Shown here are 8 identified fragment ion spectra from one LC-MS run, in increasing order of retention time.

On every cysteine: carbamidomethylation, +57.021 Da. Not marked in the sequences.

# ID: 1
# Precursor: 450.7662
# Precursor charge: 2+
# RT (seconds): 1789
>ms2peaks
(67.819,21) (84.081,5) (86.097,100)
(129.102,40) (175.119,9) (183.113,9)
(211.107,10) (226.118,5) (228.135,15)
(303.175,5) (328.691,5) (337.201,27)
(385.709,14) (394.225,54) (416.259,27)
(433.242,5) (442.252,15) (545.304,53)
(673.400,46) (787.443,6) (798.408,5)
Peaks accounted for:
m/z 175.119: y1+ +R
m/z 303.175: y2+ +Q
m/z 416.259: y3+ +I
m/z 545.304: y4+ +E
m/z 673.400: y5+ +K
m/z 337.201: y5++
m/z 787.443: y6+ +N
m/z 394.225: y6++
m/z 228.135: b2+ +LN
m/z 328.691: y5-NH3++
m/z 385.709: y6-NH3++
m/z 211.107: b2-NH3+
m/z 442.252: p-NH3++
m/z 84.081: imm(K-NH3)
m/z 86.097: imm(L/I)
Top hit: LNKEIQR (prob. 99%)

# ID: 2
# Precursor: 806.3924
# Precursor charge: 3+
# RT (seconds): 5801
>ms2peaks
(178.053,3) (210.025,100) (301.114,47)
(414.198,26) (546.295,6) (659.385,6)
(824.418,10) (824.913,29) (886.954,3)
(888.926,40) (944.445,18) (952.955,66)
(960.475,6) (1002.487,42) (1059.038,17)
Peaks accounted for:
m/z 546.295: y5+
m/z 659.385: y6+ +I
m/z 960.475: y9+ +GED
m/z 888.926: y18++
m/z 952.955: y19++ +Q
m/z 1002.487: y20++ +V
m/z 1059.038: y21++ +L
m/z 301.114: b3+ +DGQ
m/z 414.198: b4+ +L
m/z 944.445: y19-NH3++
Top hit: DGQLVQGATRGDGTTGEDISANVR (prob. 90%)

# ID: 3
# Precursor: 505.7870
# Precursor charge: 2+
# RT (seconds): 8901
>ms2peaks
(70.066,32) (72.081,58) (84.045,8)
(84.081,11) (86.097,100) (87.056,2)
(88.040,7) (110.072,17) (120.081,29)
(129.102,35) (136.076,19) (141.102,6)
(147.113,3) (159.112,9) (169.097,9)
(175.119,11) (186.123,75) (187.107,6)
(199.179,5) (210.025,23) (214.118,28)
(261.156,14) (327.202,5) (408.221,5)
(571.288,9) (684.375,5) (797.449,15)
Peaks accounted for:
m/z 147.113: y1+ +K
m/z 261.156: y2+ +N
m/z 408.221: y3+ +F
m/z 571.288: y4+ +Y
m/z 684.375: y5+ +I
m/z 797.449: y6+ +L
m/z 214.118: b2+ +NV
m/z 327.202: b3+ +L
m/z 129.102: y1-H2O+
m/z 87.056: a1+
m/z 186.123: a2+
m/z 72.081: imm(V)
m/z 84.081: imm(K-NH3)
m/z 86.097: imm(L/I)
m/z 120.081: imm(F)
m/z 136.076: imm(Y)
Top hit: NVLIYFNK (prob. 99%)

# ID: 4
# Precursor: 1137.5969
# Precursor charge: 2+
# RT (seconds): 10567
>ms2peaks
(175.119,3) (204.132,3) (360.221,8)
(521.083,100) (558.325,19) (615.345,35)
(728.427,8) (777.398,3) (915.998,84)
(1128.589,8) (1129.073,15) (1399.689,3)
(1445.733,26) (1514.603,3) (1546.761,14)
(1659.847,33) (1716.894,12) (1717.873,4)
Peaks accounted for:
m/z 204.132: y2+ +GK
m/z 360.221: y4+ +GV
m/z 558.325: y6+ +PT
m/z 615.345: y7+ +G
m/z 728.427: y8+ +L
m/z 915.998: y18++
m/z 1399.689: b14+
m/z 1546.761: b15+ +F
m/z 1659.847: b16+ +L
m/z 1716.894: b17+ +G
m/z 1128.589: p-H2O++
m/z 1129.073: p-NH3++
Top hit: AGLSDPNRPSGSFLFLGPTGVGK (prob. 90%)

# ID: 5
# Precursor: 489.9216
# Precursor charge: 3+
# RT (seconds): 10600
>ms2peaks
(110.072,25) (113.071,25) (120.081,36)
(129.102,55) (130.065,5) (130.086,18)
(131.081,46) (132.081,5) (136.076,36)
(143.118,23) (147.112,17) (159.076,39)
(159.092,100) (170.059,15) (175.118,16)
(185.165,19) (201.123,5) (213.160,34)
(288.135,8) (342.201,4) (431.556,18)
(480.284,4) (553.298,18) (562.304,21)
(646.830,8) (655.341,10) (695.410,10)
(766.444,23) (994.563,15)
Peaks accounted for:
m/z 147.112: y1+ +K
m/z 480.284: y4+ +YGL
m/z 695.410: y6+ +SK
m/z 766.444: y7+ +A
m/z 994.563: y9+ +DL
m/z 562.304: y10++ +E
m/z 655.341: y11++ +W
m/z 159.076: b2+ +GT
m/z 129.102: y1-H2O+
m/z 130.086: y1-NH3+
m/z 553.298: y10-H2O++
m/z 646.830: y11-NH3++
m/z 131.081: a2+
m/z 288.135: internal TW
m/z 136.076: imm(Y)
m/z 159.092: imm(W)
Top hit: GTWEDLASKYGLK (prob. 99%)

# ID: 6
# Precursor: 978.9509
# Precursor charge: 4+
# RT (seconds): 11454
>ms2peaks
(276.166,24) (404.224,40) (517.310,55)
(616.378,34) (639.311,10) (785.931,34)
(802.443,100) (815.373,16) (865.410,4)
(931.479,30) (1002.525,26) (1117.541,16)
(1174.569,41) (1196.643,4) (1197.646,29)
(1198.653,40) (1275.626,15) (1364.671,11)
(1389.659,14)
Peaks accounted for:
m/z 276.166: y2+ +TR
m/z 404.224: y3+ +Q
m/z 517.310: y4+ +L
m/z 616.378: y5+ +V
m/z 802.443: y7+ +GE
m/z 931.479: y8+ +E
m/z 1002.525: y9+ +A
m/z 1117.541: y10+ +D
m/z 1174.569: y11+ +G
m/z 1275.626: y12+ +T
m/z 1389.659: y13+ +N
m/z 639.311: b5+
m/z 815.373: b14-H2O++
m/z 865.410: b15-NH3++
Top hit: FSQYLLDSDKGYETVMQMGQTTNTGDAEGEVLQTR (prob. 90%)

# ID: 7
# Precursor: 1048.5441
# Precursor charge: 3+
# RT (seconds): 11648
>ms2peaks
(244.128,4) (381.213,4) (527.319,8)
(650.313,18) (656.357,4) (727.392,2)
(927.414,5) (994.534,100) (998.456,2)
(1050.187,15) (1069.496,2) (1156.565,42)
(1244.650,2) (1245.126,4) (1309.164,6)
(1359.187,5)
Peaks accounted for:
m/z 381.213: y3+ +YAK
m/z 650.313: y6+ +PGD
m/z 927.414: y9+ +GGY
m/z 998.456: y10+ +A
m/z 1069.496: y11+ +A
m/z 994.534: y20++
m/z 1309.164: y25++
m/z 527.319: b5+
m/z 656.357: b6+ +E
m/z 727.392: b7+ +A
m/z 1156.565: b10+ +QWD
m/z 244.128: internal DK
Top hit: ALDKVEAQWDPRPSLGVVLAAGGYPGDYAK (prob. 90%)

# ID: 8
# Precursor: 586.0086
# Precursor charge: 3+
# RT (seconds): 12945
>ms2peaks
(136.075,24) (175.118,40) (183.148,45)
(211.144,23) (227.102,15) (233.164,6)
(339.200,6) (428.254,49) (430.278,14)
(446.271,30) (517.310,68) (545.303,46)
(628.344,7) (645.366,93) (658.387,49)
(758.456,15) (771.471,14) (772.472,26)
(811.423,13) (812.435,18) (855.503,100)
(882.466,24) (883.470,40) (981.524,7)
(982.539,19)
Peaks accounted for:
m/z 175.118: y1+ +R
m/z 446.271: y4+ +GTL
m/z 517.310: y5+ +A
m/z 645.366: y6+ +Q
m/z 758.456: y7+ +L
m/z 855.503: y8+ +P
m/z 428.254: y8++
m/z 628.344: b6-H2O+
m/z 233.164: a2+
m/z 183.148: internal PL-CO
m/z 211.144: internal PL
m/z 339.200: internal PLQ
Top hit: FLNLTGLAAPLQAGTLR (prob. 90%)

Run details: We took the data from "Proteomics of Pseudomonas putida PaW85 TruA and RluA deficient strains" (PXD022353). Material from Pseudomonas putida KT2440 was analysed. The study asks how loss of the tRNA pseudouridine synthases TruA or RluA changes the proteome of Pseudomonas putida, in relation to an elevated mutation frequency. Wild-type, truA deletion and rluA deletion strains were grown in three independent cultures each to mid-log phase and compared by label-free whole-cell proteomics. Recorded for this sample: strain: PaW85 (KT2440 isogenic); material: whole cells; genotype: rluA deletion; medium: M9 glucose + casamino acids; time: mid-log phase. Protease used: trypsin. The mass spectrometer used for acquisition was LTQ Orbitrap XL.